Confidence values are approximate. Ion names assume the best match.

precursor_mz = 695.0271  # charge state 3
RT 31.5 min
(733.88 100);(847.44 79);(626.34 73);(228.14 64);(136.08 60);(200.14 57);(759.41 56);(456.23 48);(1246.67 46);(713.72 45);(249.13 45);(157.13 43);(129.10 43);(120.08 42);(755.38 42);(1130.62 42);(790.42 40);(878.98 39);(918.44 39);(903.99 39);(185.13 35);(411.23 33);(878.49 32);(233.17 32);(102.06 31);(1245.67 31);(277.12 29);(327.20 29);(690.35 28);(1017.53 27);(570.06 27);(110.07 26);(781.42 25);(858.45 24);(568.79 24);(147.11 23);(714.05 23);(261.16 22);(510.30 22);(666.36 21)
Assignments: y12^2+ (690.35), y13^2+ +S (733.88), y14^2+ +L (790.42), y15^2+ +N (847.44), y16^2+ +I (903.99), b2 +EF (277.12), y14-H2O^2+ (781.42), a1 (102.06), a2 (249.13), F immonium (120.08), Y immonium (136.08)
Best match: EFINLSSNNYLGLATDRR
Conf.: highly likely, 90%
Other candidates: nothing close
Modified residues: none; Chemical formula: C90H143N27O30; Error: +4.8 ppm; Explained intensity: 33%; Backbone bonds with an ion: 5 of 17; Residues the ladder does not order: E1-F2, S7-R18
Probably mixed in: ALLNLGHSFGHALETATEYEGISHGR (4+, m/z 695.85): b2 (185.13), y4 (456.23), y6 (626.34), y7 (755.38), y8 (918.44)

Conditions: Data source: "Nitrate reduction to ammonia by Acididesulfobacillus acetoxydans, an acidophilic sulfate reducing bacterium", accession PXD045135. Sample organism: Acididesulfobacillus acetoxydans. The proteins had been digested by trypsin. Instrument used: Orbitrap Exploris 480. Fragmentation used: HCD.